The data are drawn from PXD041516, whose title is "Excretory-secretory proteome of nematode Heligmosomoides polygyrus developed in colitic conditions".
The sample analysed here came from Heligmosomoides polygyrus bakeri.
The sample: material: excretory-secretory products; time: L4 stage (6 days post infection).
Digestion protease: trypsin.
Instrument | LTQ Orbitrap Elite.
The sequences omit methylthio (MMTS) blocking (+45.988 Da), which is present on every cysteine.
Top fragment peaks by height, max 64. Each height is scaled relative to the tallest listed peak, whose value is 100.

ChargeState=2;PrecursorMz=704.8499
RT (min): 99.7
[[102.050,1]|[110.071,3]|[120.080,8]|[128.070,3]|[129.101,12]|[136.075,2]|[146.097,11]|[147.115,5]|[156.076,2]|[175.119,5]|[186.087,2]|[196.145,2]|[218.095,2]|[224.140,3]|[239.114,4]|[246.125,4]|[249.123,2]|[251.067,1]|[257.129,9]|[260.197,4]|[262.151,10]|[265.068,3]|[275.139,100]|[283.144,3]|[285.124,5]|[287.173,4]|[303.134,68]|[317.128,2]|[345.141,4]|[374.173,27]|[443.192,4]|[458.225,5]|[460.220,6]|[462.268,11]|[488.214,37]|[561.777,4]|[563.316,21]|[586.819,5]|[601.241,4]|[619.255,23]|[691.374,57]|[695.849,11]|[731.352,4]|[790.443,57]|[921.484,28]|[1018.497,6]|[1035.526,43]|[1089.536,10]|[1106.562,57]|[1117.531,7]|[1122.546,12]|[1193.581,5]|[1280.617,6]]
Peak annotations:
| m/z | ion |
|---|---|
| 120.08 | imm. F |
| 128.07 | a1 |
| 175.12 | y1 |
| 186.09 | int AN |
| 262.15 | y2 |
| 275.14 | a2 |
| 285.12 | b2-H2O |
| 303.13 | b2 |
| 317.13 | int ANM |
| 374.17 | b3 |
| 460.22 | a4 |
| 462.27 | y4 |
| 488.21 | b4 |
| 563.32 | y5 |
| 601.24 | b5-H2O |
| 619.26 | b5 |
| 691.37 | y6 |
| 695.85 | p-H2O++ |
| 790.44 | y7 |
| 921.48 | y8 |
| 1018.50 | y9-NH3 |
| 1035.53 | y9 |
| 1089.54 | y10-NH3 |
| 1106.56 | y10 |
Assignment: [Delta:H(2)C(2)]-EFANMVQTSISR
ID confidence: strong, 90%
Modifications: an acetaldehyde adduct on the N-terminus
Theoretical neutral mass: 1407.6816 Da
Mass error: +2.6 ppm
Matched intensity: 82%
Bond coverage: 9 of 11
Stretches of unproven order: E1-F2, S9-I10